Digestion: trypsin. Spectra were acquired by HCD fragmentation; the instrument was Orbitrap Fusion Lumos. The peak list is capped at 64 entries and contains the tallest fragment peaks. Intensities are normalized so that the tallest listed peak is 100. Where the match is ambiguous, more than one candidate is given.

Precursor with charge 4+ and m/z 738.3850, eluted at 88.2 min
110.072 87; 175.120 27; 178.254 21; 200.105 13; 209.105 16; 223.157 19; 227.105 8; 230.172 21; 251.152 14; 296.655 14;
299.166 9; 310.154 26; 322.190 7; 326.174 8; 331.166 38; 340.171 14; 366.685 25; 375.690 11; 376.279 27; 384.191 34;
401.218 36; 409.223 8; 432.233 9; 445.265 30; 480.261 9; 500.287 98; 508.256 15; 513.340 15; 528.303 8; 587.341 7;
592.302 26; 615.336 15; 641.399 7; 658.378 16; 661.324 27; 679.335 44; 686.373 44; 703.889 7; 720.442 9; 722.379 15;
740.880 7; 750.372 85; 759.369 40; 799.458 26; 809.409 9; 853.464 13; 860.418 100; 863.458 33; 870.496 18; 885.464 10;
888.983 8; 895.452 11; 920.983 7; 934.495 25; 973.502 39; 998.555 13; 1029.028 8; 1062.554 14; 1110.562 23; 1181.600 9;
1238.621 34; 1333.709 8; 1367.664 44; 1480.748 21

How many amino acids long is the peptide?
27 residues.

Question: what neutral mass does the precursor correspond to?
Take the m/z, subtract 1.00728, multiply what remains by 4, and you get 2949.511 Da.

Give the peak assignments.
imm(H) = 110.072, y1 = 175.120, internal AQ = 200.105, internal AH = 209.105, internal HI-CO = 223.157, internal PE = 227.105, tag ion = 230.172, internal HI = 251.152, internal TAH = 310.154, internal AHI = 322.190, internal VPE = 326.174, y3-NH3 = 384.191, y3 = 401.218, internal VTAH = 409.223, b3 = 445.265, y4 = 500.287, b4-CH4SO = 528.303, b4 = 592.302, b5-CH4SO = 615.336, b5-H2O = 661.324, b5 = 679.335, b6-CH4SO = 686.373, a6 = 722.379, y14^2+ = 740.880, b6 = 750.372, y7 = 759.369, b7-CH4SO = 799.458, y15^2+ = 809.409, y8 = 860.418, b7 = 863.458, b8-CH4SO = 870.496, b16^2+ = 885.464, y17^2+ = 895.452, b17^2+ = 920.983, b8 = 934.495, y9 = 973.502, b9-CH4SO = 998.555, b9 = 1062.554, y10 = 1110.562, y11 = 1181.600, y12 = 1238.621, b12 = 1333.709, y13 = 1367.664, y14 = 1480.748

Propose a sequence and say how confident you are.
[+229.1629]-GTGM[+15.9949]SALAQVTAHIEGAHITGSDVPER
Est. probability: 0.99

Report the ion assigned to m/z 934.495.
The m/z 934.495 peak is b8, meaning the first 8 residues (GTGMSALA), charge 1+.

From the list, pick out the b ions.
b3, b4, b5, b6, b7, b8, b9, b12, b16 and b17.